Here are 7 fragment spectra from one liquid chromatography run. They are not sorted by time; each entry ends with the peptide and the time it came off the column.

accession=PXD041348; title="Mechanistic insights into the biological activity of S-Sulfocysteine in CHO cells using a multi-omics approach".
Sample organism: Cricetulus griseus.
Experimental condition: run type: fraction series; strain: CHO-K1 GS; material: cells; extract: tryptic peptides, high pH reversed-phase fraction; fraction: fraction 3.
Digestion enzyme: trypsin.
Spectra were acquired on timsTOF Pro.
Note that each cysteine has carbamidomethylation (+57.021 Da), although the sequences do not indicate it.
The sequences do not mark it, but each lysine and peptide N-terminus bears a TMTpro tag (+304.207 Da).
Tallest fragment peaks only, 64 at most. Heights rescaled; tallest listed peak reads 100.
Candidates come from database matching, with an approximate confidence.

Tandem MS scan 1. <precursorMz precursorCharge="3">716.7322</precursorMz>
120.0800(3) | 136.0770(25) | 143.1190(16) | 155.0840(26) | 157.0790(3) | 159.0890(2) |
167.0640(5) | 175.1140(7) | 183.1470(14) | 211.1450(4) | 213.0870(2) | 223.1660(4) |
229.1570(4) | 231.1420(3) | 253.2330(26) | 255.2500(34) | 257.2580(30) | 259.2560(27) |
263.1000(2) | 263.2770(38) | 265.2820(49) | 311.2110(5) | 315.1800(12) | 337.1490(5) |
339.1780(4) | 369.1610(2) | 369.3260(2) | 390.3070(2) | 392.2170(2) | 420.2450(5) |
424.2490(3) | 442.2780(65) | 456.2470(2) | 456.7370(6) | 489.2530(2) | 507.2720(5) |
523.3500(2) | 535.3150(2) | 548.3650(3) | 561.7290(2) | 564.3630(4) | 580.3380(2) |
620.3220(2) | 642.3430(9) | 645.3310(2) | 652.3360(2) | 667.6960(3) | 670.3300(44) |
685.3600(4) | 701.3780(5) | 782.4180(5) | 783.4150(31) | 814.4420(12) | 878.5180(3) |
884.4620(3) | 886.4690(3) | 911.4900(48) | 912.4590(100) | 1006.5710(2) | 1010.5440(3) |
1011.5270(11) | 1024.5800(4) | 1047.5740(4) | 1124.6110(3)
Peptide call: DSYIEVLLPLGSDPGLR (firm, 99%)
Assigned peaks: 442.2780 -> y4 | 814.4420 -> y8 | 911.4900 -> y9 | 456.2470 -> y9 2+ | 1024.5800 -> y10 | 420.2450 -> b1 | 507.2720 -> b2 | 670.3300 -> b3 | 783.4150 -> b4 | 912.4590 -> b5 | 1011.5270 -> b6 | 1124.6110 -> b7 | 1006.5710 -> y10-H2O | 652.3360 -> b3-H2O | 642.3430 -> a3 | 884.4620 -> a5 | 183.1470 -> internal LP-CO | 211.1450 -> internal LP | 213.0870 -> internal DP | 136.0770 -> immonium Y
Retention time: 165.5 min

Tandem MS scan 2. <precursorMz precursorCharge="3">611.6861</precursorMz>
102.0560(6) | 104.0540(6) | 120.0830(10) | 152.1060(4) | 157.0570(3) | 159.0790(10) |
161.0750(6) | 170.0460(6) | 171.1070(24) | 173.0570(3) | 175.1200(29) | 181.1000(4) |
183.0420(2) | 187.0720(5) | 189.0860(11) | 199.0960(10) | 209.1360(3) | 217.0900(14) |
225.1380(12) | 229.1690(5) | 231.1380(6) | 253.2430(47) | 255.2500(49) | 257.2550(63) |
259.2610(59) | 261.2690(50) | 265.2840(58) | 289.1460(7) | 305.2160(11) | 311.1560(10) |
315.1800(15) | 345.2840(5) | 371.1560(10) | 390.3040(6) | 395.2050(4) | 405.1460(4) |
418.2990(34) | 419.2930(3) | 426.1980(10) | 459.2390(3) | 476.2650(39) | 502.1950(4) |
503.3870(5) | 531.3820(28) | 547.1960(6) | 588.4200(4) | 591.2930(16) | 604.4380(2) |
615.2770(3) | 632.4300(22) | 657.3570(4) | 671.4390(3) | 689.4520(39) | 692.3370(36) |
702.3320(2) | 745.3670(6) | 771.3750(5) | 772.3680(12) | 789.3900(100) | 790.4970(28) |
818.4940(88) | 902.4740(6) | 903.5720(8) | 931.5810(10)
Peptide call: LLTGELLPTDGMIR (firm, 99%)
Assigned peaks: 175.1200 -> y1 | 476.2650 -> y4 | 591.2930 -> y5 | 692.3370 -> y6 | 789.3900 -> y7 | 395.2050 -> y7 2+ | 902.4740 -> y8 | 418.2990 -> b1 | 531.3820 -> b2 | 632.4300 -> b3 | 689.4520 -> b4 | 818.4940 -> b5 | 931.5810 -> b6 | 459.2390 -> y4-NH3 | 771.3750 -> y7-H2O | 772.3680 -> y7-NH3 | 671.4390 -> b4-H2O | 390.3040 -> a1 | 503.3870 -> a2 | 604.4380 -> a3 | 790.4970 -> a5 | 173.0570 -> internal DG | 187.0720 -> internal GE | 371.1560 -> internal PTDG | 405.1460 -> internal TDGM | 502.1950 -> internal PTDGM | 615.2770 -> internal PTDGMI | 102.0560 -> immonium E | 104.0540 -> immonium M | 305.2160 -> tag ion
Retention time: 151.7 min

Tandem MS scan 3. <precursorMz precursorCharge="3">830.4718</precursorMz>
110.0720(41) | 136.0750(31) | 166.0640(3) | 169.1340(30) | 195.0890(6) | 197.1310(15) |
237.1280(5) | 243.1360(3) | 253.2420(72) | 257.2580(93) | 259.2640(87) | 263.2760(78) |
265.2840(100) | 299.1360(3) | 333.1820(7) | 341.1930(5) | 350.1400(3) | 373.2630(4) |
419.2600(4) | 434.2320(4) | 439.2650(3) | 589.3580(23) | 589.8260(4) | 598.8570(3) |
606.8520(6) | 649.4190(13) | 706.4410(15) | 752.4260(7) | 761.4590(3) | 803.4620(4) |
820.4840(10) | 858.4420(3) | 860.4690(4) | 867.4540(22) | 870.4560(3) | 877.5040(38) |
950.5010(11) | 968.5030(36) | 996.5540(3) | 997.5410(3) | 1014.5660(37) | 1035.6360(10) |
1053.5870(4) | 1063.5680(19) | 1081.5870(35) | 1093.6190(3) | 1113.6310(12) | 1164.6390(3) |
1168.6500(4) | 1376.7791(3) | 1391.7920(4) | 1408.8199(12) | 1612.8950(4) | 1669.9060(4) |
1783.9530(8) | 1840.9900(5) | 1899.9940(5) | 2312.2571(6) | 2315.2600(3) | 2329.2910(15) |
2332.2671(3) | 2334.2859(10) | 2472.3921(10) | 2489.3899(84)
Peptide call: NVAYDTLPVVVHGNGPTK (firm, 99%)
Assigned peaks: 649.4190 -> y3 | 706.4410 -> y4 | 820.4840 -> y5 | 877.5040 -> y6 | 439.2650 -> y6 2+ | 1014.5660 -> y7 | 1113.6310 -> y8 | 606.8520 -> y9 2+ | 1408.8199 -> y11 | 761.4590 -> y12 2+ | 419.2600 -> b1 | 589.3580 -> b3 | 752.4260 -> b4 | 867.4540 -> b5 | 968.5030 -> b6 | 1081.5870 -> b7 | 1376.7791 -> b10 | 1612.8950 -> b12 | 1669.9060 -> b13 | 1783.9530 -> b14 | 1840.9900 -> b15 | 803.4620 -> y5-NH3 | 860.4690 -> y6-NH3 | 996.5540 -> y7-H2O | 997.5410 -> y7-NH3 | 1391.7920 -> y11-NH3 | 950.5010 -> b6-H2O | 1063.5680 -> b7-H2O | 1053.5870 -> a7 | 2489.3899 -> parent | 110.0720 -> immonium H | 136.0750 -> immonium Y
Retention time: 105.4 min

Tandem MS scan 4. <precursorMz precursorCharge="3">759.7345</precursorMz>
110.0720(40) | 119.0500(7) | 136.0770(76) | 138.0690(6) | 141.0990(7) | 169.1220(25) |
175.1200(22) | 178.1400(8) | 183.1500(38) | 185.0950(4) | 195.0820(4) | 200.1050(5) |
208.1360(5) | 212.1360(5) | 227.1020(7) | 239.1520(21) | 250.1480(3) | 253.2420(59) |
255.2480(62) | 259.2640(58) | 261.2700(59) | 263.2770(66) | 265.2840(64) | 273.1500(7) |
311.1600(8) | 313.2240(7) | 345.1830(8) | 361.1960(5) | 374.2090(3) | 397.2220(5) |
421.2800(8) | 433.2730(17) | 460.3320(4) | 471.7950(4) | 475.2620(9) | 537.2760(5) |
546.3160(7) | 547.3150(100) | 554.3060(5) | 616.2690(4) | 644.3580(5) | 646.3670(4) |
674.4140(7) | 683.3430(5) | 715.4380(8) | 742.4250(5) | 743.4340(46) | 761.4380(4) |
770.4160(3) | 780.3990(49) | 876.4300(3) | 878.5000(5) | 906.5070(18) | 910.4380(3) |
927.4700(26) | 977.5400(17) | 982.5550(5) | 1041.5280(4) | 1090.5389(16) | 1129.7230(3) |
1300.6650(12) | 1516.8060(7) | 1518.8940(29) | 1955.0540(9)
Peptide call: QNPVYAPLYFPEELHR (firm, 99%)
Assigned peaks: 175.1200 -> y1 | 554.3060 -> y4 | 683.3430 -> y5 | 780.3990 -> y6 | 927.4700 -> y7 | 1090.5389 -> y8 | 1300.6650 -> y10 | 433.2730 -> b1 | 547.3150 -> b2 | 644.3580 -> b3 | 743.4340 -> b4 | 906.5070 -> b5 | 977.5400 -> b6 | 537.2760 -> y4-NH3 | 910.4380 -> y7-NH3 | 715.4380 -> a4 | 878.5000 -> a5 | 227.1020 -> internal PE | 374.2090 -> internal PLY | 110.0720 -> immonium H | 136.0770 -> immonium Y
Retention time: 126.6 min

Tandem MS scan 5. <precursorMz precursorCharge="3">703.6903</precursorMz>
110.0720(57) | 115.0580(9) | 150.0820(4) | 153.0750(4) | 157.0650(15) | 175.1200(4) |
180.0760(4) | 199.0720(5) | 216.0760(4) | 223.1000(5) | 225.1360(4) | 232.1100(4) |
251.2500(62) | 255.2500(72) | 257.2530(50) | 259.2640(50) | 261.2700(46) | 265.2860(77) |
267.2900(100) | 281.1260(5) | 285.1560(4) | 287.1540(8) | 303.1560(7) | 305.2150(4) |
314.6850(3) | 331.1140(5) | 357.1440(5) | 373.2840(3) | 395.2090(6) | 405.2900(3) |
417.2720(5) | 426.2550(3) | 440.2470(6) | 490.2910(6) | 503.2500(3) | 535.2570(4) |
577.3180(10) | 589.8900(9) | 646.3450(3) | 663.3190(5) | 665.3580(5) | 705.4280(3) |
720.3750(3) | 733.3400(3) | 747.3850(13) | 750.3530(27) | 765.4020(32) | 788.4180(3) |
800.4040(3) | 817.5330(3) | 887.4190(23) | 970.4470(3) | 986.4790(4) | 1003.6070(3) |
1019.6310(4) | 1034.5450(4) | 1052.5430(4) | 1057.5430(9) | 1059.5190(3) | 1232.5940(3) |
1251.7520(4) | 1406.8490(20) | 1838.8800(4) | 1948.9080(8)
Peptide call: NASSTLSSAVHSQCVTR (firm, 99%)
Assigned peaks: 175.1200 -> y1 | 535.2570 -> y4 | 663.3190 -> y5 | 750.3530 -> y6 | 887.4190 -> y7 | 986.4790 -> y8 | 490.2910 -> b2 | 577.3180 -> b3 | 765.4020 -> b5 | 1052.5430 -> b8 | 733.3400 -> y6-NH3 | 646.3450 -> b4-H2O | 747.3850 -> b5-H2O | 1034.5450 -> b8-H2O | 110.0720 -> immonium H | 305.2150 -> tag ion
Retention time: 65.9 min

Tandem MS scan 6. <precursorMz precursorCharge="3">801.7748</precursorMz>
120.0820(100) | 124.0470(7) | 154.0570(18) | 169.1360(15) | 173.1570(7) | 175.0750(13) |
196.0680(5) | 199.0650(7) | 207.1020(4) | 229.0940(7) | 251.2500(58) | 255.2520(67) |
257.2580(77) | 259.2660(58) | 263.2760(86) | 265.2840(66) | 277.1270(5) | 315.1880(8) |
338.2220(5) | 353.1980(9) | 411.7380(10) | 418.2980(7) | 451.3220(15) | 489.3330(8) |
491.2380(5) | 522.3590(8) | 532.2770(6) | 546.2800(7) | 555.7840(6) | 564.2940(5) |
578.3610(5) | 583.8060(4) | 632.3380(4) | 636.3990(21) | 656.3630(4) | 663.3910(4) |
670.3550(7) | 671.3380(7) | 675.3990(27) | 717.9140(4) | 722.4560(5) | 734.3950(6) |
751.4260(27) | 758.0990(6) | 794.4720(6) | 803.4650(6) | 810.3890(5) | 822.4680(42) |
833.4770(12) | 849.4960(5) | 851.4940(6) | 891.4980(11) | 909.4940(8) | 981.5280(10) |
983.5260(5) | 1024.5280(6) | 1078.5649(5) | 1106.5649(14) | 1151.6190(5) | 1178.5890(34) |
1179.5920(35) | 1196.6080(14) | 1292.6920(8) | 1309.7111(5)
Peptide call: IAEGFSDTALIMVDNAK (firm, 99%)
Assigned peaks: 451.3220 -> y1 | 522.3590 -> y2 | 636.3990 -> y3 | 751.4260 -> y4 | 981.5280 -> y6 | 418.2980 -> b1 | 489.3330 -> b2 | 675.3990 -> b4 | 822.4680 -> b5 | 909.4940 -> b6 | 1024.5280 -> b7 | 1196.6080 -> b9 | 1309.7111 -> b10 | 734.3950 -> y4-NH3 | 833.4770 -> y5-NH3 | 891.4980 -> b6-H2O | 1178.5890 -> b9-H2O | 794.4720 -> a5 | 120.0820 -> immonium F | 1179.5920 -> b9-H2O 13C
Retention time: 156.8 min

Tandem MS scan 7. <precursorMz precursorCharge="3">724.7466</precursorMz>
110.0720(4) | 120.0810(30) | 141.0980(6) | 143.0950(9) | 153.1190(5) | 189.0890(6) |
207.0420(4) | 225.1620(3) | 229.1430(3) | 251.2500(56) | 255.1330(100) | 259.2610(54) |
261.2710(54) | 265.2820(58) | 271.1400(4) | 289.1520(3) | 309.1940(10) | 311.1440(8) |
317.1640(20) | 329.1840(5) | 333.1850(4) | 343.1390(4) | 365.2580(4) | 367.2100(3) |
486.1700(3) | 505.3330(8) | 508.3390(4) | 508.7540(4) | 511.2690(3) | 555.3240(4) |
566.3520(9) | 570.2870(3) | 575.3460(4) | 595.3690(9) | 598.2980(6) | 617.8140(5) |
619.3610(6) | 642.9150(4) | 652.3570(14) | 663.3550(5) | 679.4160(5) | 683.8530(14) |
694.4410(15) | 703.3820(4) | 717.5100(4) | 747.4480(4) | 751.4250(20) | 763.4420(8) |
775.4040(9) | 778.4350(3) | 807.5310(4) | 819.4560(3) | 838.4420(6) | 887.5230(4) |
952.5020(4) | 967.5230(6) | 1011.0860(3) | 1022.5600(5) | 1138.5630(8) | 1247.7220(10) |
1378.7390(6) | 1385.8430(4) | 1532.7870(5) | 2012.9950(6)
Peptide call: AFEVSENGNLIVSGK (firm, 99%)
Assigned peaks: 508.3390 -> y2 | 595.3690 -> y3 | 694.4410 -> y4 | 807.5310 -> y5 | 652.3570 -> b3 | 751.4250 -> b4 | 1138.5630 -> b8 | 120.0810 -> immonium F
Retention time: 178.1 min